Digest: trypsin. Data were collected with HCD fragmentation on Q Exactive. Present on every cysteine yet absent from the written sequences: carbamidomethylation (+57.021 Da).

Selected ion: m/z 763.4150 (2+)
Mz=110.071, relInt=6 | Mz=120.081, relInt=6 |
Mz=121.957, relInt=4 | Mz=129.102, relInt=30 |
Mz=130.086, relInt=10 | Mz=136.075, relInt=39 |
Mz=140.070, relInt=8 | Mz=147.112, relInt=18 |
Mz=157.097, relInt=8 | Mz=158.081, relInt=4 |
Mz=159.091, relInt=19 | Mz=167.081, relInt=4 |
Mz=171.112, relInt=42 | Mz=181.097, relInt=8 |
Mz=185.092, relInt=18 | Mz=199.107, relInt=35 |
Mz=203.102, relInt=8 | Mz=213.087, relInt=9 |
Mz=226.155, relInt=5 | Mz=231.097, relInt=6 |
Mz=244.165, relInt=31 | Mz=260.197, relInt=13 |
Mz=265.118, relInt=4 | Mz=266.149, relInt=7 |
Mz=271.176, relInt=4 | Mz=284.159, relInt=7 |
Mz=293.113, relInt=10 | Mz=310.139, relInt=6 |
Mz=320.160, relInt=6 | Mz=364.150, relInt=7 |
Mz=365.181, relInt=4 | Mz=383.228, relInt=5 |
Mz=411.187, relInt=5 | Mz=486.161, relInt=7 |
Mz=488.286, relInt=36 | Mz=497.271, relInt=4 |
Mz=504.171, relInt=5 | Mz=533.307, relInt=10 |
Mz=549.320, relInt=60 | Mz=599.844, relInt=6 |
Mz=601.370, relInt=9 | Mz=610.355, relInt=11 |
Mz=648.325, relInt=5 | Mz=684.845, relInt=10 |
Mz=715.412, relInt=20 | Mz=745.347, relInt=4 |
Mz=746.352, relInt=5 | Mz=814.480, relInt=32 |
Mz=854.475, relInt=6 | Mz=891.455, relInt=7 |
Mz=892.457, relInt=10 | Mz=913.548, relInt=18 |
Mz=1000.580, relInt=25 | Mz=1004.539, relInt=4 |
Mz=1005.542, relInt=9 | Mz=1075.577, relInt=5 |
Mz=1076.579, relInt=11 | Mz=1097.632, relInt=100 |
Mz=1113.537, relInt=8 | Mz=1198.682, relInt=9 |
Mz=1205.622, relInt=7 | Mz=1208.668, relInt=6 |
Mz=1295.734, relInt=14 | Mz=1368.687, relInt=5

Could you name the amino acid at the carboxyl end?
The residue is lysine (K).

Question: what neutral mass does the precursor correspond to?
1524.815 Da, obtained as 2 × (m/z − 1.00728).

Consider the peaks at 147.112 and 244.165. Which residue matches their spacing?
Here the gap is 97.053, a match for proline (P) with its residue mass of 97.053.

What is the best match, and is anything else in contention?
* ETPTPSVVNLPFPK, 99%

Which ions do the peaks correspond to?
120.08 [imm F] | 129.10 [y1-H2O] | 130.09 [y1-NH3] | 147.11 [y1] | 157.10 [PS-CO internal] | 167.08 [PS-H2O internal] | 171.11 [TP-CO internal] | 181.10 [TP-H2O internal] | 185.09 [PS internal] | 199.11 [TP internal] | 203.10 [a2] | 213.09 [b2-H2O] | 226.16 [y2-H2O] | 231.10 [b2] | 244.17 [y2] | 266.15 [PSV-H2O internal] | 284.16 [PSV internal] | 310.14 [b3-H2O] | 383.23 [PSVV internal] | 411.19 [b4-H2O] | 488.29 [y4] | 497.27 [PSVVN internal] | 549.32 [y10^2] | 599.84 [y11^2] | 601.37 [y5] | 610.36 [PSVVNL internal] | 715.41 [y6] | 814.48 [y7] | 913.55 [y8] | 1000.58 [y9] | 1097.63 [y10] | 1198.68 [y11] | 1295.73 [y12]